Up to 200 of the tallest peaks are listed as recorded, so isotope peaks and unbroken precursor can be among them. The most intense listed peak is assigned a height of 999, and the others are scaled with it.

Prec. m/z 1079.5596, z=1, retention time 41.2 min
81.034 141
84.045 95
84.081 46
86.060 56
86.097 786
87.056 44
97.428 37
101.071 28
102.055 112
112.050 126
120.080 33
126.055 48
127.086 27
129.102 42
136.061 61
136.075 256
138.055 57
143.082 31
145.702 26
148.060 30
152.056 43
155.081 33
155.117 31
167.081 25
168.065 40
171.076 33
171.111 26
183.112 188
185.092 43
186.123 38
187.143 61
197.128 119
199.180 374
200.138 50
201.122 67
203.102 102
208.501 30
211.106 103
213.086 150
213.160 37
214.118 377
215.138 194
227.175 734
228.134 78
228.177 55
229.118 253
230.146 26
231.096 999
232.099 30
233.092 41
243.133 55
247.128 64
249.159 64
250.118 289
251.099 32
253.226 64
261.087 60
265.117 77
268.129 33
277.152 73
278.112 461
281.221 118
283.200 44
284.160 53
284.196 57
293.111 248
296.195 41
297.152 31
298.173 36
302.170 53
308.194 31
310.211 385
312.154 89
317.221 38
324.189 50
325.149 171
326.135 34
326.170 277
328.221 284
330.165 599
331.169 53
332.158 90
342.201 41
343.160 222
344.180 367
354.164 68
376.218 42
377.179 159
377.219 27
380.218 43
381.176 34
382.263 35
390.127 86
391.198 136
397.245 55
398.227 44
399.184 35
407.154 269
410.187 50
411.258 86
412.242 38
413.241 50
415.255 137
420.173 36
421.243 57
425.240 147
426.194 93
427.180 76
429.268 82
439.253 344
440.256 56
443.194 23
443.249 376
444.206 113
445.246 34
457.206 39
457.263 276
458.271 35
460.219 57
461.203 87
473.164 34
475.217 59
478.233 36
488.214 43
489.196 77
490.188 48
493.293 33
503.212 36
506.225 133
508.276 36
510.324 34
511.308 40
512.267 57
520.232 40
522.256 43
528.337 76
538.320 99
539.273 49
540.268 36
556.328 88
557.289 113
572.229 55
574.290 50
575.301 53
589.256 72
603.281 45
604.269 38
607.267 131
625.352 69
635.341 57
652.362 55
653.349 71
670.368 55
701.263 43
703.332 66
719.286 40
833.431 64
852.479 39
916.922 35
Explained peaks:
86.097  immonium L/I
227.175  b2
330.165  internal TEV
443.249  internal LTEV
199.180  a2
344.180  internal LTE
439.253  b4-H2O
328.221  b3
326.170  internal LTE-H2O
457.263  b4
407.154  internal NYE
136.075  immonium Y
229.118  y2-H2O
343.160  internal EVN
325.149  internal EVN-H2O
377.179  internal VNY
506.225  y4-H2O
444.206  internal TEVN
102.055  immonium E
538.320  b5-H2O
84.045  immonium E-H2O
312.154  internal TEV-H2O
556.328  b5
429.268  a4
528.337  a5
653.349  b6-NH3
247.128  y2
833.431  b7
440.256  b4-H2O isotope
652.362  b6-H2O
670.368  b6
228.177  b2 isotope
331.169  internal TEV isotope
410.187  y3
87.056  immonium N
Peptide matches:
* ILTEVNYEV: 0.99
PTMs: none
Molecular formula: C49H78N10O17
Precursor error: -2.1 ppm
Backbone bonds with an ion: 6 of 8
Precursor neutral mass: 1078.552 Da

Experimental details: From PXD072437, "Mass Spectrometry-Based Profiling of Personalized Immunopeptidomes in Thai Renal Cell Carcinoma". Derived from Homo sapiens. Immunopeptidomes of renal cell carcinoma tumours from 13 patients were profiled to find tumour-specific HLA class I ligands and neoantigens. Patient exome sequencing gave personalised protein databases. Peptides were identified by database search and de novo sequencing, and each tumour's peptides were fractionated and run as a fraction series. No protease digestion was performed before the peptides were measured. MS used: Q Exactive HF.